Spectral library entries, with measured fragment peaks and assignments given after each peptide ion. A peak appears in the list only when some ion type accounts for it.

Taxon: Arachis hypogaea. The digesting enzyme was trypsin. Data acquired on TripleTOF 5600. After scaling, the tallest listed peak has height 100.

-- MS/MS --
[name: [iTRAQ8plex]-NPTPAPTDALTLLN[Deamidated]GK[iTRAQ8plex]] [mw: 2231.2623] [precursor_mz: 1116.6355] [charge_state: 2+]
MZ  RA  ion
391.257  10.3  a1
419.261  78.8  b1
451.322  26.1  y1
508.332  100.0  y2
516.310  14.4  b2
599.337  9.7  b3-H2O
617.353  47.8  b3
623.363  38.8  y3
736.444  13.0  y4
983.555  8.3  b7
1098.584  11.7  b8
1134.723  24.2  y8
1282.684  11.8  b10
1447.851  21.8  y11
1615.922  9.6  y13
Estimated probability: 99%